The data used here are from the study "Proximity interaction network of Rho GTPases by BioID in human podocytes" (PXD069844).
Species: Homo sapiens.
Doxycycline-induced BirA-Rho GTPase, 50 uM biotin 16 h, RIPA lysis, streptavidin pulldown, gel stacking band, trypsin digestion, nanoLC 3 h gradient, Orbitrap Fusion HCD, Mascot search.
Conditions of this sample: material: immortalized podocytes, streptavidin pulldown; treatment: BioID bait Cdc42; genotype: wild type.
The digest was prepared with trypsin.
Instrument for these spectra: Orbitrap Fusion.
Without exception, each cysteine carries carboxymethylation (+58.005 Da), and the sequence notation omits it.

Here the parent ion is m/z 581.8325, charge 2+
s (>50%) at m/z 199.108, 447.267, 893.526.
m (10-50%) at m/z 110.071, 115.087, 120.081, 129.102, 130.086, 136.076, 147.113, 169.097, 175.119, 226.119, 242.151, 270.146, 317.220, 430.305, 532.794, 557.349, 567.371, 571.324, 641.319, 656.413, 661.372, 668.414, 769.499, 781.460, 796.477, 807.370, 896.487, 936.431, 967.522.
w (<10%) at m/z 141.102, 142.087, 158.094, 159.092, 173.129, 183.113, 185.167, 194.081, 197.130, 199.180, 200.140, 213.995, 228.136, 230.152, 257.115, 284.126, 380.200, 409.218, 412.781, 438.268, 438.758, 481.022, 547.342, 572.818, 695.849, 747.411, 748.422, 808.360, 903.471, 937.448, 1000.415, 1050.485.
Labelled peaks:
| m/z | ion |
|---|---|
| 147.113 | y1 |
| 317.220 | y3 |
| 430.305 | y4 |
| 668.414 | y6 |
| 796.477 | y7 |
| 893.526 | y8 |
| 447.267 | y8^2 |
| 142.087 | b1 |
| 199.108 | b2 |
| 270.146 | b3 |
| 903.471 | b9 |
| 129.102 | y1-H2O |
| 130.086 | y1-NH3 |
| 438.758 | y8-NH3^2 |
| 242.151 | a3 |
| 141.102 | int. AP-CO |
| 169.097 | int. AP |
| 226.119 | int. PQ |
| 110.071 | imm(H) |
Peptide call: (+27.99)-LGAPQTHLGLK
Reliability: good
Chemical formula: C52H87N15O15
Theoretical neutral mass: 1161.6506 Da
Precursor mass error: -0.1 ppm
Bonds covered: 9 of 10
Residues whose order the peaks leave open: T6-H7